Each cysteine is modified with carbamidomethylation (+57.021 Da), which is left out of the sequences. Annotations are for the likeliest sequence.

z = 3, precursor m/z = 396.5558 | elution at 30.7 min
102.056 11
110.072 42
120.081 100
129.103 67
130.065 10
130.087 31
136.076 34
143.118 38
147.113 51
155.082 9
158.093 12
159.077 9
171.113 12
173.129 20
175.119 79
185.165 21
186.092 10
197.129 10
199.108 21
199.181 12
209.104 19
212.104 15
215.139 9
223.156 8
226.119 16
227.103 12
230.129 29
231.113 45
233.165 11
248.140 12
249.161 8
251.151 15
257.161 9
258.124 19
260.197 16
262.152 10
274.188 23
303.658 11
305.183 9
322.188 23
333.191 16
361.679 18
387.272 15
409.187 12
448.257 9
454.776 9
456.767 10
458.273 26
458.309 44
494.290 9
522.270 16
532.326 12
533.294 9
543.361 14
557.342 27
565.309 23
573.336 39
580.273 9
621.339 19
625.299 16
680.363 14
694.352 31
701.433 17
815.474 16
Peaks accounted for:
* 120.081 = imm. F
* 175.119 = y1
* 458.309 = y4
* 573.336 = y5
* 274.188 = y2
* 258.124 = b2-H2O
* 701.433 = y6
* 815.474 = y7
* 387.272 = y3
* 248.140 = a2
* 158.093 = y1-NH3
* 456.767 = y8 2+
* 448.257 = y8-NH3 2+
* 257.161 = y2-NH3
Call: QFPNKDALVR
Certainty: very strong
Chemical formula: C53H86N16O15
Calculated mass: 1186.6459 Da
Matched intensity: 30%
Bond coverage: 8 of 9
Source protein: RNA-binding protein 5 (RBM5, P52756)
Species: Homo sapiens
Order not shown by the fragments: Q1-F2

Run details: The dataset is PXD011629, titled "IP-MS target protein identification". Sample details: material: SDS-PAGE gel band of immunoprecipitate; treatment: immunoprecipitation with monoclonal antibody; extract: antibody pull-down, in-gel digest. The peptides come from proteins digested with trypsin. Fragmentation mode: HCD.